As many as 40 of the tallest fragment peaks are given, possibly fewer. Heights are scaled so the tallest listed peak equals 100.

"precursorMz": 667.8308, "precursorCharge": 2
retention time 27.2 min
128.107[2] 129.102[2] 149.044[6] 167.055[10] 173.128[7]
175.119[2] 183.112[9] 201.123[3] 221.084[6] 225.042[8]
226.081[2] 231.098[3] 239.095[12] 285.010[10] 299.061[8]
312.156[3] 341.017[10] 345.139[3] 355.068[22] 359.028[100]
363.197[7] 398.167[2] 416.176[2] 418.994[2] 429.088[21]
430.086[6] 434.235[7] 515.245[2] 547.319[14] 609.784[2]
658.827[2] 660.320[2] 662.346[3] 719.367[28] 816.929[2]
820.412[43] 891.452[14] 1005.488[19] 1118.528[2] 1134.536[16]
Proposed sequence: VTENATGDLATSR, very high, 99%
Elemental formula: C53H91N17O23
Taxon: Homo sapiens
Order not fixed by the main ion series: V1-T2, T11-S12
Assigned peaks:
128.107[2] [unassigned] 129.102[2] [unassigned] 149.044[6] [unassigned] 167.055[10] [unassigned] 173.128[7] [a2]
175.119[2] [y1] 183.112[9] [b2-H2O] 201.123[3] [b2] 221.084[6] [unassigned] 225.042[8] [unassigned]
226.081[2] [unassigned] 231.098[3] [internal-TE] 239.095[12] [unassigned] 285.010[10] [unassigned] 299.061[8] [unassigned]
312.156[3] [b3-H2O] 341.017[10] [unassigned] 345.139[3] [internal-TEN] 355.068[22] [unassigned] 359.028[100] [unassigned]
363.197[7] [y3] 398.167[2] [unassigned] 416.176[2] [internal-TENA] 418.994[2] [unassigned] 429.088[21] [unassigned]
430.086[6] [unassigned] 434.235[7] [y4] 515.245[2] [b5] 547.319[14] [y5] 609.784[2] [y12-NH3²⁺]
658.827[2] [precursor-H2O²⁺] 660.320[2] [unassigned] 662.346[3] [y6] 719.367[28] [y7] 816.929[2] [unassigned]
820.412[43] [y8] 891.452[14] [y9] 1005.488[19] [y10] 1118.528[2] [unassigned] 1134.536[16] [y11]

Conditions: Organism of origin: Homo sapiens. Fragment ions were generated by HCD.